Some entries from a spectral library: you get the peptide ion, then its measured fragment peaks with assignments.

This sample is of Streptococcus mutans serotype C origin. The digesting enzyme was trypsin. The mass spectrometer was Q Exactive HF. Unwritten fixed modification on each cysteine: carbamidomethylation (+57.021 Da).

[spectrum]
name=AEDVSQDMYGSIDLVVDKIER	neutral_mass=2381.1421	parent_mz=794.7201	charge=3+
       m/z   Relative assignment
================================
   173.091       3786        a2+
   175.118       1142        y1+
   181.060        406
   187.107       3420 internal-VS
   199.071        315
   201.086       4809        b2+
   215.102        845 internal-DV
   216.097       1241 internal-SQ
   216.257        547
   219.079        417 internal-DM-CO
   227.065        715 internal-ED-H2O
   244.092        751 internal-QD
   244.127        604 internal-DK
   245.075       1671 internal-ED
   247.073        577 internal-DM
   267.116        430 internal-MY-CO
   295.110        305 internal-MY
   298.102        442    b3-H2O+
   302.132        388 internal-DVS
   304.160        745        y2+
   308.123        397 internal-YGS
   314.097        677
   316.113       9999        b3+
   316.145        356
   331.123       3838 internal-SQD
   373.175        364
   375.132        562 internal-QDM
   386.167        357
   387.186       1954        a4+
   415.180        776        b4+
   417.245        973        y3+
   462.163        653 internal-SQDM
   502.213        411        b5+
   543.809        323       y9++
   545.222        307
   545.338       3376        y4+
   643.866        318      y11++
   660.365       2646        y5+
   672.377       1276      y12++
   753.908       1412      y13++
   759.434       4111        y6+
   819.429       1205      y14++
   858.500       3496        y7+
   876.945       1053      y15++
   877.445       1348  y15++ M+1
   931.970        434  y16-H2O++
   932.461        934  y16-NH3++
   940.963        490      y16++
   971.585       3386        y8+
   975.978        381  y17-NH3++
   984.491       1593      y17++
  1069.586        308    y9-NH3+
  1086.611       5580        y9+
  1091.524        428      y19++
  1199.697       2173       y10+
  1286.725       1926       y11+
  1288.706        417
  1325.720        402
  1326.744        426
  1343.748       6464       y12+
  1506.815       3112       y13+
  1637.856        598       y14+
  1752.888        815       y15+
  1754.858        348
Assignment confidence: 99%

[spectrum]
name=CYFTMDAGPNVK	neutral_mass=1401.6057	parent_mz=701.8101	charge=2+
       m/z   Relative assignment
================================
   101.072        332
   110.071        348
   120.081       1656      imm F
   129.102       1651    y1-H2O+
   130.087        565    y1-NH3+
   133.043        517        a1+
   136.076       1247      imm Y
   147.112        355        y1+
   188.376        317
   201.122        393
   205.098        429
   212.102        382 internal-PN
   233.092        552
   248.159        350
   279.079        527
   283.145        341
   296.106       9999        a2+
   324.100       2707        b2+
   457.278        645        y4+
   471.169       1273        b3+
   514.299       1450        y5+
   585.334       2191        y6+
   716.322        364
   831.399       1721        y8+
   932.445       2646        y9+
  1079.515       3017       y10+
Assignment confidence: 99%

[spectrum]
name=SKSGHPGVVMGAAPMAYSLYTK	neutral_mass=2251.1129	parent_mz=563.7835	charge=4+
       m/z   Relative assignment
================================
   155.082        428
   155.118        284
   186.124        278
   192.077        296
   201.105       1506
   201.124        305
   203.121        281
   209.103       1410
   217.087       1617
   229.101       1254
   248.159       1843        y2+
   254.150        617 internal-PGV
   261.123        471
   300.137        534 internal-APM
   303.698        513
   308.179        339
   322.140        436 internal-AYS
   346.176        384
   348.157        349
   356.702       2189
   405.228       3076
   411.225       1698        y3+
   417.211        342
   433.247        352
   438.246        345
   443.227       1199
   461.243        602
   469.220        347
   489.258        306
   497.247        356        b5+
   505.272        488
   519.262       1748      b11++
   524.303        339        y4+
   532.314        320
   537.772        414
   538.242       1066
   540.783        593
   554.781       2059      b12++
   556.252        865
   560.309       1546
   584.301        385
   590.299       1583      b13++
   611.337       1969        y5+
   615.343       3037
   634.330        428
   651.322       3261        b7+
   669.335       2946
   681.355        564
   712.397       6298
   740.400        524
   750.384       1345        b8+
   768.404       5248
   768.544        457
   774.406       2568        y6+
   791.441        365
   809.450       9999
   811.444        432
   845.439       3620        y7+
   849.461        427        b9+
   881.472        511
   893.435        517
   922.527        401
   976.485       2003        y8+
  1073.527       1272        y9+
Assignment confidence: 99%